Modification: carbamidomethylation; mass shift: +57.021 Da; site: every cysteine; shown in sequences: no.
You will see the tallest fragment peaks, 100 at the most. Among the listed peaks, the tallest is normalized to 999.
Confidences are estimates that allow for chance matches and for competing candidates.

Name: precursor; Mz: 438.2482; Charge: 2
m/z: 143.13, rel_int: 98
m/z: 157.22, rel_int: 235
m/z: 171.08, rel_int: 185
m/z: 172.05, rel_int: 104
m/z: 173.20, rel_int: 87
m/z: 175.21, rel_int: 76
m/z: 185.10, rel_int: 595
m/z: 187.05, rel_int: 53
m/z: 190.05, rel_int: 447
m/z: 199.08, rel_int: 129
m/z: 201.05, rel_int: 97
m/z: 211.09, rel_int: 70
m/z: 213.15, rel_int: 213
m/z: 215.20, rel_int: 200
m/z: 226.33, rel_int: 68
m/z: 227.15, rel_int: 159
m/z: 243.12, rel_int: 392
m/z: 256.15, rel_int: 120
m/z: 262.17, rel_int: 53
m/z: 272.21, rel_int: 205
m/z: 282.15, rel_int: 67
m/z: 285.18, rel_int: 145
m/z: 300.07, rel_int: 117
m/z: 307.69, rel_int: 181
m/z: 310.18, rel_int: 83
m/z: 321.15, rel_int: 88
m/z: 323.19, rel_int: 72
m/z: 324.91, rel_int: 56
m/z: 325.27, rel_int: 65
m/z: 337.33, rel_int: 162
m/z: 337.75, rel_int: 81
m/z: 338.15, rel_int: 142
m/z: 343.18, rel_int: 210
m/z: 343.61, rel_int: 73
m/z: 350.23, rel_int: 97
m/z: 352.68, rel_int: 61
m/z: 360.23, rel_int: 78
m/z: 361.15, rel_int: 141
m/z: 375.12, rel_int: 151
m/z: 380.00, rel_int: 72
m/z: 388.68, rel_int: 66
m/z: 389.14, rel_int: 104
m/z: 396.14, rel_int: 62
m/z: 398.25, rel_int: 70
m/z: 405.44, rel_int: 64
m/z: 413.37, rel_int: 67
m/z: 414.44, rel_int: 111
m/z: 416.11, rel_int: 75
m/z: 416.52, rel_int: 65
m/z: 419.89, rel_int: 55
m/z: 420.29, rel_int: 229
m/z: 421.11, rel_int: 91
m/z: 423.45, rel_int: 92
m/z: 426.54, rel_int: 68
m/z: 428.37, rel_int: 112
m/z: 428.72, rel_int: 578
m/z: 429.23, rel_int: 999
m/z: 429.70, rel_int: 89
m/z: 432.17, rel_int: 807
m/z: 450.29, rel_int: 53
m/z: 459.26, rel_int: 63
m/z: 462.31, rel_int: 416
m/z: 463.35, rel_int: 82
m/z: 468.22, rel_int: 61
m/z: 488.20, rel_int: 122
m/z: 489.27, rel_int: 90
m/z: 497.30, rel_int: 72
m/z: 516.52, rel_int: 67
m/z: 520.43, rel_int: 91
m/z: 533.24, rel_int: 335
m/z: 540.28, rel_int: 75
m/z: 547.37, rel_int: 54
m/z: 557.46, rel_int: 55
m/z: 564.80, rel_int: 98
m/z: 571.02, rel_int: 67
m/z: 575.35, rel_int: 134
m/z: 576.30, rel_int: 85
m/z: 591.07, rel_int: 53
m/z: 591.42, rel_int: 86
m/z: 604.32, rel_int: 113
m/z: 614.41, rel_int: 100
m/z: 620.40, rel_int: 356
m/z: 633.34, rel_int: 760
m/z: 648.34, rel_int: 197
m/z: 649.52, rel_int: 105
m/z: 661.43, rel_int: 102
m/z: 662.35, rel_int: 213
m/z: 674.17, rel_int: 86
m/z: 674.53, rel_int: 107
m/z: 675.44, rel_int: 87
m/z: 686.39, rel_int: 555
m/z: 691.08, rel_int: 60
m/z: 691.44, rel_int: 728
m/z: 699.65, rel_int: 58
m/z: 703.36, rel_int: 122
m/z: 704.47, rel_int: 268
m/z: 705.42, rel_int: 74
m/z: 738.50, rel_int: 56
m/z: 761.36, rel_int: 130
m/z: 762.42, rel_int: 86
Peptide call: ALASASLSR (firm, 99%)
Modified residues: none
Chemical formula: C36H66N12O13
Error: -6.1 ppm
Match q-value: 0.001
Precursor neutral mass: 874.482 Da
Residues the ladder does not order: A1-L2
Labelled peaks: prec-H2O^2 = 429.23, y7 = 691.44, b2 = 185.10, y4 = 462.31, y6 = 620.40, y5 = 533.24, a2 or y1-H2O = 157.22, b4 = 343.18, y3 = 375.12, b3 = 256.15, b7 = 614.41, y4 M+1 = 463.35, y1 = 175.21, b4-H2O = 325.27, b5-H2O = 396.14, y2 = 262.17

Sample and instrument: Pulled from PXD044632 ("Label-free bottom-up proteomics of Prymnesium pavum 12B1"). In terms of species, the sample is from Prymnesium parvum. Sample details: strain: 12B1; material: lyophilized cell pellet; extract: tryptic peptides (urea/SDS lysate). The protein sample was treated with trypsin for digestion. Data were collected with CID fragmentation on Orbitrap Fusion. Low-resolution MS/MS; allow 0.5 m/z on fragment masses.